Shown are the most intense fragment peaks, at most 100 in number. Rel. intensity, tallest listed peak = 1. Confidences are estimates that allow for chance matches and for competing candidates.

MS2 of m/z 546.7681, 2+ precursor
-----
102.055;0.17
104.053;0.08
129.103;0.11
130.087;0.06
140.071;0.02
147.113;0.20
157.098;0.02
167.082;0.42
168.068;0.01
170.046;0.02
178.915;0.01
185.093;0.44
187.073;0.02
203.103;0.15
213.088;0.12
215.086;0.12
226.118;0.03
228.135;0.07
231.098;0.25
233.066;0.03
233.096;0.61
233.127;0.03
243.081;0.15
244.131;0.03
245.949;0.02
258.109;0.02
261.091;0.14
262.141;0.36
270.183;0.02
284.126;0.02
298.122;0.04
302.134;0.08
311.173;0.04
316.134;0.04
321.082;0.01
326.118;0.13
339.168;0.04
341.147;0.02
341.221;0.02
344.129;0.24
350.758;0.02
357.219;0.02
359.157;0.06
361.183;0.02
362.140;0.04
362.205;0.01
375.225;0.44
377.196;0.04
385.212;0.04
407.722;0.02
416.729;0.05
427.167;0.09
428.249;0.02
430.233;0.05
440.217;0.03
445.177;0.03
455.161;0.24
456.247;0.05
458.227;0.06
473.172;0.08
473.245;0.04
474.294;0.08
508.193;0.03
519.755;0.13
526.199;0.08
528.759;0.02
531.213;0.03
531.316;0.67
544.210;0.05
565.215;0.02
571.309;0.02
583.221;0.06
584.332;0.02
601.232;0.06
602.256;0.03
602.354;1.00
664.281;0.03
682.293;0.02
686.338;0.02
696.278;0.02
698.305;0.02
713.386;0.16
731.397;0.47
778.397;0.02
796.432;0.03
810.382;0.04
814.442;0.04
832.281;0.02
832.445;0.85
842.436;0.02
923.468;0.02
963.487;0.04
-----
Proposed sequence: EMTEAGVLDK [99%]
Calculated monoisotopic mass: 1091.5169 Da; Backbone bonds with an ion: 9 of 9; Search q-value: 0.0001
Marked peaks:
| m/z | ion |
|---|---|
| 147.113 | y1 |
| 262.141 | y2 |
| 375.225 | y3 |
| 474.294 | y4 |
| 531.316 | y5 |
| 602.354 | y6 |
| 731.397 | y7 |
| 832.445 | y8 |
| 416.729 | y8²⁺ |
| 963.487 | y9 |
| 261.091 | b2 |
| 362.140 | b3 |
| 129.103 | y1-H2O |
| 130.087 | y1-NH3 |
| 244.131 | y2-H2O |
| 357.219 | y3-H2O |
| 713.386 | y7-H2O |
| 407.722 | y8-H2O²⁺ |
| 473.245 | y9-H2O²⁺ |
| 243.081 | b2-H2O |
| 344.129 | b3-H2O |
| 473.172 | b4-H2O |
| 544.210 | b5-H2O |
| 601.232 | b6-H2O |
| 102.055 | a1 |
| 233.096 | a2 |
| 157.098 | int GV |
| 203.103 | int TE-CO |
| 213.088 | int TE-H2O |
| 228.135 | int AGV |
| 231.098 | int TE |
| 258.109 | int EAG |
| 270.183 | int GVL |
| 284.126 | int TEA-H2O |
| 302.134 | int TEA |
| 341.221 | int AGVL |
| 359.157 | int TEAG |
| 385.212 | int GVLD |
| 104.053 | M immonium |

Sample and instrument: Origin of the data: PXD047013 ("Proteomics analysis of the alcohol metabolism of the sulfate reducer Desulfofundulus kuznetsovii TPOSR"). The specimen is from Desulfofundulus sp. TPOSR. The protease used was trypsin. Fragment spectra were generated by HCD and measured on Orbitrap Exploris 480.